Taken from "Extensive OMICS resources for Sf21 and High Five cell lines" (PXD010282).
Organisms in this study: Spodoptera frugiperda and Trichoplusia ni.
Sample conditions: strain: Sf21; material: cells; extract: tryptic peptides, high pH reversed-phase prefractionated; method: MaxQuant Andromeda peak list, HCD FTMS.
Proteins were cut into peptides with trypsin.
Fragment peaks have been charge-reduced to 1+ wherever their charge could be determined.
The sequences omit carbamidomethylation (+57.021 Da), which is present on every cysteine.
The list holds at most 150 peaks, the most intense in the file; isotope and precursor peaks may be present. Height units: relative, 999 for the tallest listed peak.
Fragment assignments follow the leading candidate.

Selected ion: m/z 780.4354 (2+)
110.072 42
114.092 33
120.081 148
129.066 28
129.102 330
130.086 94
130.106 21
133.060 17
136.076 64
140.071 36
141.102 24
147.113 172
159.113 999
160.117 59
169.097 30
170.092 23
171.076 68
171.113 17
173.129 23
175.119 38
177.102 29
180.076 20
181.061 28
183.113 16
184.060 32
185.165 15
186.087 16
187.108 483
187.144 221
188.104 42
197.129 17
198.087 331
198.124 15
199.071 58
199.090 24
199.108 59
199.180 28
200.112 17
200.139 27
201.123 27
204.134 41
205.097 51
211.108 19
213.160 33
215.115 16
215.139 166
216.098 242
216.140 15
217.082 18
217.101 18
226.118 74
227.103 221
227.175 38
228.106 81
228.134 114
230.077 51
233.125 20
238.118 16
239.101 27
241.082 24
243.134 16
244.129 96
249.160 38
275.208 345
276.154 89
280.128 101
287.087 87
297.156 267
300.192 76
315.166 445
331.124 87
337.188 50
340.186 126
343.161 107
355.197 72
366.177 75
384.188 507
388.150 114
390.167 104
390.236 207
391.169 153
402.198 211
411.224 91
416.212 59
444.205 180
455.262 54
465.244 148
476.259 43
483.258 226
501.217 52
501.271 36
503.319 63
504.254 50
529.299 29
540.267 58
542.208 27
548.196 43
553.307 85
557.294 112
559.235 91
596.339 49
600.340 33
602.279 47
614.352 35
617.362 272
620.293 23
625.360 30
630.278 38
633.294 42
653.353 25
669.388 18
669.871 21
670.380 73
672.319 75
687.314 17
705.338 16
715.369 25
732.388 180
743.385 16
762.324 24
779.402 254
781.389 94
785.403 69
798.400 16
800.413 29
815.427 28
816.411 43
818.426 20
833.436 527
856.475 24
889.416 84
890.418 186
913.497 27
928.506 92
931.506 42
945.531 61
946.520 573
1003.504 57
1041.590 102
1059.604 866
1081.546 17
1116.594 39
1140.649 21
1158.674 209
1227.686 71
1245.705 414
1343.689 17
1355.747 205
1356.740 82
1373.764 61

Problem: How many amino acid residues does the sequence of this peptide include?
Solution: The peptide has 14 residues.

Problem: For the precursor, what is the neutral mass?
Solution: With 1.00728 as the proton mass, (m/z − 1.00728) × 2 = 1558.856 Da.

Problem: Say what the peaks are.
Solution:
- 129.102: y1-H2O
- 130.086: y1-NH3
- 130.106: y1-H2O isotope
- 147.113: y1
- 159.113: a2
- 160.117: a2 isotope
- 169.097: b2-H2O
- 185.165: int. VL-CO
- 187.108: b2
- 187.144: int. LT-CO
- 188.104: int. QS-CO
- 197.129: int. LT-H2O
- 198.087: int. QS-H2O
- 199.071: int. TD-H2O
- 199.090: int. QS-H2O isotope
- 199.180: int. LL-CO
- 200.139: int. VQ-CO
- 213.160: int. VL
- 215.139: int. LT
- 216.098: int. QS
- 216.140: int. LT isotope
- 217.082: int. TD
- 217.101: int. QS isotope
- 227.175: int. LL
- 228.134: int. VQ
- 230.077: int. DN
- 244.129: int. DK
- 275.208: y2
- 297.156: b3-H2O
- 300.192: int. SVL
- 315.166: b3
- 331.124: int. TDN
- 343.161: int. DNI
- 384.188: b4-H2O
- 390.236: y3
- 402.198: b4
- 483.258: b5-H2O
- 501.271: b5
- 503.319: y4
- 596.339: b6-H2O
- 600.340: y5-NH3
- 614.352: b6
- 617.362: y5
- 715.369: y6-NH3
- 732.388: y6
- 815.427: y7-H2O
- 816.411: y7-NH3
- 833.436: y7
- 928.506: y8-H2O
- 946.520: y8
- 1041.590: y9-H2O
- 1059.604: y9
- 1158.674: y10
- 1227.686: y11-H2O
- 1245.705: y11
- 1355.747: y12-H2O
- 1356.740: y12-H2O isotope
- 1373.764: y12

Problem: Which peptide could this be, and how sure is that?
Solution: SVQSVLLTDNIDKK
Reliability: 0.99

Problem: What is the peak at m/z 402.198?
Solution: m/z 402.198 is identified as b4, representing the first 4 residues (SVQS), charge 1+.

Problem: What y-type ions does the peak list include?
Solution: y1, y2, y3, y4, y5, y6, y7, y8, y9, y10, y11 and y12.